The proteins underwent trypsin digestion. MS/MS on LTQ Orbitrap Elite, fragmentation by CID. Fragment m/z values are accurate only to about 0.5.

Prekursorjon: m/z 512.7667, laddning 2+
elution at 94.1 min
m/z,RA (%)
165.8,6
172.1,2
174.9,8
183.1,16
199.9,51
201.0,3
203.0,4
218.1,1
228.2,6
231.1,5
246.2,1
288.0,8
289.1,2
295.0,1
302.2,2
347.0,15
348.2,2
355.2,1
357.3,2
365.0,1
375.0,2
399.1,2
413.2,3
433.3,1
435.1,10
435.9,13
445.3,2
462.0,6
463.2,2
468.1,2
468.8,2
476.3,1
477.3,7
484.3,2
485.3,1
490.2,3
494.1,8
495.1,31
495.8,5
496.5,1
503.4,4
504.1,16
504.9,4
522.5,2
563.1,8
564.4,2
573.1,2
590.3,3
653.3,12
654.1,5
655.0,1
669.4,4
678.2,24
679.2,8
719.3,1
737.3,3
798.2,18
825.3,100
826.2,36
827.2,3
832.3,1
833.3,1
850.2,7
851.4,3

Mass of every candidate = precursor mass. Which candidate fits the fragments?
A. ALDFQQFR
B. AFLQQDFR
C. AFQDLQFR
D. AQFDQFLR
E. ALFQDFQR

AQFDQFLR (D).

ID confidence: firm
Annotation: 174.9 y1, 288.0 y2, 435.1 y3, 563.1 y4, 678.2 y5, 825.3 y6, 413.2 y6^2+, 477.3 y7^2+, 199.9 b2, 347.0 b3, 462.0 b4, 737.3 b6, 850.2 b7, 183.1 b2-17, 679.2 y5 iso1, 826.2 y6 iso1